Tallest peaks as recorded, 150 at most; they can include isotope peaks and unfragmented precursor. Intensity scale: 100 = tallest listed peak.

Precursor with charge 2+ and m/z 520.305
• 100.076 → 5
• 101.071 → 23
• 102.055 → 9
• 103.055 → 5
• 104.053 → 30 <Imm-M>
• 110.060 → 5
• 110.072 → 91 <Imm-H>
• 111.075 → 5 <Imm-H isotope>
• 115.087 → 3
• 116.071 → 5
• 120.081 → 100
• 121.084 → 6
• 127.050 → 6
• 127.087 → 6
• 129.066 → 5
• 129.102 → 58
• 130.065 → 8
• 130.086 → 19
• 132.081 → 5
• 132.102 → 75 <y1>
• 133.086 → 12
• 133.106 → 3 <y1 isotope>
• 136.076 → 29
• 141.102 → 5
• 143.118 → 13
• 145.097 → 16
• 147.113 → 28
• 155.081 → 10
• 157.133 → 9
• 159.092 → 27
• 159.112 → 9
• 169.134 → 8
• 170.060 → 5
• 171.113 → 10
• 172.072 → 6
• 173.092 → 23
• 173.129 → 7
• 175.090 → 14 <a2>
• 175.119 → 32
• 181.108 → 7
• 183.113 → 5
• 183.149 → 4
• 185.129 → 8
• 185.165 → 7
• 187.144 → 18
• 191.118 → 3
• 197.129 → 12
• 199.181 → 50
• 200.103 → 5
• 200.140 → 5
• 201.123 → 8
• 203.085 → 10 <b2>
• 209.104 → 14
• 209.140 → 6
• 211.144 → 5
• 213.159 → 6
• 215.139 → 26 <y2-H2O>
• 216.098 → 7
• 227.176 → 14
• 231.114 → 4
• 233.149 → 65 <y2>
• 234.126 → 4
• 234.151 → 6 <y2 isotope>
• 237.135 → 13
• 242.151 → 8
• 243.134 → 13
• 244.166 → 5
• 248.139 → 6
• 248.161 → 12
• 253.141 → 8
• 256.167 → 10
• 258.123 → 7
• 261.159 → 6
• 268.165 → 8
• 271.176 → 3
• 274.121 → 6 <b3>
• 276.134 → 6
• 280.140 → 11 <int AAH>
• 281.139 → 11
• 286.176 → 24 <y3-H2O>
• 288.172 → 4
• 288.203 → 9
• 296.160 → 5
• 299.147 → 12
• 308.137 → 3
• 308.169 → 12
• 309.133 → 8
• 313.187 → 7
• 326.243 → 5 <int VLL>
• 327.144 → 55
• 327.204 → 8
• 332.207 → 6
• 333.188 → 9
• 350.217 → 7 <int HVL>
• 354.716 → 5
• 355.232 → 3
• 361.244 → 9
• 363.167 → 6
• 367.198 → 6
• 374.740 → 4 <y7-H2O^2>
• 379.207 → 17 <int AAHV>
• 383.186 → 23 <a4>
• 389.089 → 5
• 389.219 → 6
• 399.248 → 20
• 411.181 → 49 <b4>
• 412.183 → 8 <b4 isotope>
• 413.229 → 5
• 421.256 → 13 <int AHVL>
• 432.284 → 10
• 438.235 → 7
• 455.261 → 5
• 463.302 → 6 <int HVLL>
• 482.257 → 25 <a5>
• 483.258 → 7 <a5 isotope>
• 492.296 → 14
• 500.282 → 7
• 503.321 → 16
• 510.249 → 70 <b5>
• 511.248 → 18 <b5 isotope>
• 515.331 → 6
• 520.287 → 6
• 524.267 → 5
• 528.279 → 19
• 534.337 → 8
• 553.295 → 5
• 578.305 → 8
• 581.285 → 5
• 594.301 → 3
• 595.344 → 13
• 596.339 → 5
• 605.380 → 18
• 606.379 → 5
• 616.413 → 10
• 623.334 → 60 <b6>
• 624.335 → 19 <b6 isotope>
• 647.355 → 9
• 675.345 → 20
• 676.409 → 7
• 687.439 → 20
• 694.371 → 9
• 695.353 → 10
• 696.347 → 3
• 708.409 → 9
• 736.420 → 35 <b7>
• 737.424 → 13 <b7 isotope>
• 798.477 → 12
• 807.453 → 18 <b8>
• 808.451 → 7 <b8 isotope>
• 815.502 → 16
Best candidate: MAAHVLLATL
Estimated probability: 99%
Modified residues: none; Share of listed intensity explained: 37%; From protein: Eukaryotic translation initiation factor 3 subunit A (eIF3a, Q9VN25); Residues: 322-331; Precursor neutral mass: 1038.595 Da; Stretches of unproven order: M1-A2

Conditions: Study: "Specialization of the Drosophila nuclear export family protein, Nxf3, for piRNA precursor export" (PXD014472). Sampled organism(s): Drosophila melanogaster. Ovaries from about 100 w1118 flies lysed in RIPA buffer, Nxf3 immunoprecipitated with an antibody on protein A/G magnetic beads, trypsin-digested on beads, analysed on a Q Exactive HF and searched with SequestHT in Proteome Discoverer 2.2. The sample: strain: w1118; material: ovary; genotype: wild type (control); time: 3-5 days old; treatment: Nxf3 immunoprecipitation; extract: anti-Nxf3 immunoprecipitate, on-bead trypsin digest. The proteins underwent trypsin digestion. Setup: Q Exactive HF, HCD.